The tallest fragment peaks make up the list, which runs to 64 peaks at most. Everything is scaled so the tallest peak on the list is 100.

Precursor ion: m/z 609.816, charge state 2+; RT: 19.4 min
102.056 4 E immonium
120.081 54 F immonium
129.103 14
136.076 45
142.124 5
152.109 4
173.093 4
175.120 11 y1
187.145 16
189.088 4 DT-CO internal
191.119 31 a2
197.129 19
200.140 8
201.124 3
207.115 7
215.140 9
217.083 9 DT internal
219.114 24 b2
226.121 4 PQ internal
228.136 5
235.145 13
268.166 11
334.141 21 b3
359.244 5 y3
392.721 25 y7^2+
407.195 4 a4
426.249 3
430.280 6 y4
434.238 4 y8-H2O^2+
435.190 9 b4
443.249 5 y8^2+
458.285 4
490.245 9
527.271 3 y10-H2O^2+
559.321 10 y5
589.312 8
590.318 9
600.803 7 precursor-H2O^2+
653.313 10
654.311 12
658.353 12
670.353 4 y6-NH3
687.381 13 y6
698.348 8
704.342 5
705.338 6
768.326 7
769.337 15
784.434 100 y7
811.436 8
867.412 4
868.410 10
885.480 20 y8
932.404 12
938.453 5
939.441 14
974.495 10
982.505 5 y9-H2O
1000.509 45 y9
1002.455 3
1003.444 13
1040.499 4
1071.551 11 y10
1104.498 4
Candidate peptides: {"FADTPQEAALR": "good"}
Modified residues: none | Molecular formula: C53H83N15O18 | Intensity explained: 55% | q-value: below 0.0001 | Measured neutral mass: 1217.617 Da | Residues the ladder does not order: A9-L10

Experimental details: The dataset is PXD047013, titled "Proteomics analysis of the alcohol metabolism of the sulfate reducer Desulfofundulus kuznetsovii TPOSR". This one is from Desulfofundulus sp. TPOSR. Sample conditions: strain: TPOSR (DSM 110707); genome: GCF_011393055.1; material: cells; treatment: lactate (20 mM) as electron donor; time: mid-exponential phase. The proteins were cleaved with trypsin. Acquisition: HCD on Orbitrap Exploris 480.